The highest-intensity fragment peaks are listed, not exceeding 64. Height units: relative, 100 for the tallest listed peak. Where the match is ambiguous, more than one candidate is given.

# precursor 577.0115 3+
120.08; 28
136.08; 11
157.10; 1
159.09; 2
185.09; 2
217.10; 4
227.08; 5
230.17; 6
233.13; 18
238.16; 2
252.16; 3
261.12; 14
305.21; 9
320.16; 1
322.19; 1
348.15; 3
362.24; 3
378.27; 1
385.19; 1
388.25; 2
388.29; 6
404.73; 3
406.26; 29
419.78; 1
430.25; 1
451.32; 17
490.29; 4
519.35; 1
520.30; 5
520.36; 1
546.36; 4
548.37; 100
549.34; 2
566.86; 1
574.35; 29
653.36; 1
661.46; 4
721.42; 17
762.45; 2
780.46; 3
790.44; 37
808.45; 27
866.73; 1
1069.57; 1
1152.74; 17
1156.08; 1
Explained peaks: 451.32 -> y1, 548.37 -> y2, 661.46 -> y3, 406.26 -> b1, 574.35 -> b3, 721.42 -> b4, 808.45 -> b5, 790.44 -> b5-H2O, 378.27 -> a1, 546.36 -> a3, 780.46 -> a5, 157.10 -> internal SP-CO, 185.09 -> internal SP, 233.13 -> internal PY-CO, 261.12 -> internal PY, 348.15 -> internal SPY, 120.08 -> immonium F, 136.08 -> immonium Y, 305.21 -> cleaved tag
Putative IDs: {"(+304.21)-TPAFSPYLPK(+304.21)": 0.99}
Modified residues: a TMTpro tag on the N-terminus and a TMTpro tag on K10
Calculated mass: 1728.0107 Da
Share of listed intensity explained: 82%
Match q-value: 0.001
Neutral mass: 1728.013 Da
Order taken from the database: P2-A3, P6-Y7

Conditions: Enzyme: trypsin. Instrument: Orbitrap Exploris 480. Peaks come from MaxQuant's processed lists, in which most multiply charged fragments are given as 1+.